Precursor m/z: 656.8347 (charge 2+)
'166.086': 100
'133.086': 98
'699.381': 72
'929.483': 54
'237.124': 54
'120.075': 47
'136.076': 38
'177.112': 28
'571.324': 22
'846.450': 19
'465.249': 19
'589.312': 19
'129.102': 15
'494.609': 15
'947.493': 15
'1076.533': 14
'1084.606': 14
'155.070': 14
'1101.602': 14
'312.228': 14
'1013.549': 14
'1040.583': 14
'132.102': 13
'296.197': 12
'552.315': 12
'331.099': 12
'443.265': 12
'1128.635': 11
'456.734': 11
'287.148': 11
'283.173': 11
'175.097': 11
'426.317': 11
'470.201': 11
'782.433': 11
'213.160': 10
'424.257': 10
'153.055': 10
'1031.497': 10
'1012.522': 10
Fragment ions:
m/z 166.086: y1
m/z 237.124: y2
m/z 296.197: internal-PVV
m/z 424.257: internal-PVVQ
m/z 443.265: b4
m/z 552.315: internal-PVVQQ
m/z 571.324: b5
m/z 699.381: b6
m/z 846.450: b7
m/z 929.483: b8-H2O
m/z 947.493: b8
m/z 1076.533: b9
Best match: FPVVQQFTEAF
Match confidence: 99%
Chemical formula: C64H89N13O17; Calculated mass: 1311.6499 Da; Precursor mass error: +3.7 ppm; Protein match: Importin-9 (IPO9, Q96P70); Residues: 238-248; Taxon: Homo sapiens; Order not fixed by the main ion series: F1-V4

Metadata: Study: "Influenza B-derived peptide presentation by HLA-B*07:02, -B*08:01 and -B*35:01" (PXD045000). The sample analysed here came from Homo sapiens. Enzyme: none (no digestion step). Acquisition was done on Q Exactive.